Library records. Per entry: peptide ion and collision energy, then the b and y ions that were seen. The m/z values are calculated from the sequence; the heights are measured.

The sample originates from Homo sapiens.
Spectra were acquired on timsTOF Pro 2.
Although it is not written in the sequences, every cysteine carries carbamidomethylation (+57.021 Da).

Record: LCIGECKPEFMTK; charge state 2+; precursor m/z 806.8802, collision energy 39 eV
248.160	75	y2
274.122	98	b2
444.228	90	b4
526.269	47	y4
752.365	100	y6
861.396	55	b7
1040.490	70	y8
1087.491	17	b9
1226.554	17	y10
1234.559	82	b10
1339.638	37	y11
1365.600	88	b11
1466.648	35	b12

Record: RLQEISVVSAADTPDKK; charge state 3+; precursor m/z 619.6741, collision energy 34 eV
270.192	30	b2
275.208	46	y2
364.208	17	b6²⁺
387.703	60	y7²⁺
398.251	23	b3
466.738	32	y9²⁺
487.287	34	y4
527.294	37	b4
588.335	55	y5
640.378	41	b5
703.362	50	y6
727.410	74	b6
774.399	19	y7
826.478	100	b7
845.436	63	y8
925.547	8	b8
932.468	71	y9
1012.579	11	b9
1031.537	31	y10
1083.616	32	b10
1217.637	8	y12

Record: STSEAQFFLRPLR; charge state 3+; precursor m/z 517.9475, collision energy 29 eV
385.256	87	y3
474.793	88	y7²⁺
538.822	12	y8²⁺
574.340	100	y9²⁺
584.293	12	b10²⁺
638.862	32	y10²⁺
682.378	41	y11²⁺
732.902	31	y12²⁺
801.509	12	y6
948.578	54	y7

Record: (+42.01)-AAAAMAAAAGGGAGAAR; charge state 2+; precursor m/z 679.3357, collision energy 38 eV
256.129	35	b3
327.166	100	b4
374.215	12	y4
445.252	11	y5
458.207	69	b5
502.273	16	y6
529.244	65	b6
559.295	33	y7
600.281	19	b7
616.316	75	y8
671.318	16	b8
687.353	47	y9
758.390	49	y10
829.427	36	y11
900.465	17	y12
1031.505	19	y13
1102.542	10	y14
1244.616	13	y16

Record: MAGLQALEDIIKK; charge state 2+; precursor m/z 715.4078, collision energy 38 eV
203.085	18	b2
260.106	12	b3
275.208	44	y2
373.190	68	b4
388.292	67	y3
501.249	29	b5
501.376	14	y4
572.286	52	b6
616.403	100	y5
685.370	25	b7
745.445	13	y6
814.413	65	b8
858.529	26	y7
929.567	64	y8
1042.524	31	b10
1057.625	13	y9
1170.709	25	y10
1227.731	13	y11
1298.768	65	y12